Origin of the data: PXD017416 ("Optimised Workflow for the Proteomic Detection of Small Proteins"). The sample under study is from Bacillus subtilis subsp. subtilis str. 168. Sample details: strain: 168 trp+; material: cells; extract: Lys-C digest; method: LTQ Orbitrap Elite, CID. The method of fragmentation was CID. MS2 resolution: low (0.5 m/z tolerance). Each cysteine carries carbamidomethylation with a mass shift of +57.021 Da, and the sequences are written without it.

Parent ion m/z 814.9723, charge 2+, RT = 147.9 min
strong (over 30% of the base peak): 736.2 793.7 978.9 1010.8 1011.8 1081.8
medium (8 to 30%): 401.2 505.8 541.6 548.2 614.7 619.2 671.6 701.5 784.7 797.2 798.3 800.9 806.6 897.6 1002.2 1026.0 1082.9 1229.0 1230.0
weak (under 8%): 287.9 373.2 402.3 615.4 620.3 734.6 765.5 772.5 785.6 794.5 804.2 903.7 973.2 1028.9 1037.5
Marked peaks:
| m/z | ion |
|---|---|
| 614.7 | y5+ |
| 701.5 | y6+ +S |
| 1010.8 | y9+ +PVL |
| 505.8 | y9++ |
| 1081.8 | y10+ +A |
| 541.6 | y10++ |
| 1229.0 | y11+ +F |
| 671.6 | y12++ +I |
| 736.2 | y13++ +E |
| 401.2 | b3+ +[Carbamyl]-DEI |
| 548.2 | b4+ +F |
| 619.2 | b5+ +A |
| 373.2 | a3+ |
| 620.3 | b5+ isotope |
| 1011.8 | y9+ isotope |
| 1082.9 | y10+ isotope |
| 1230.0 | y11+ isotope |
Best match: [Carbamyl]-DEIFAPVLSVIRVK
Confidence: fairly confident
Next best: nothing close
Mods: carbamylation on the N-terminus | Elemental formula: C75H125N19O21 | Monoisotopic mass: 1627.9297 Da | Share of listed intensity explained: 59% | Cleavages seen: 7 of 13 | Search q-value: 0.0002 | From protein: Malonate-semialdehyde dehydrogenase (iolA, P42412) | Residues: 381-394 | Protein's organism: Bacillus subtilis | Order not fixed by the main ion series: P6-L8, V10-K14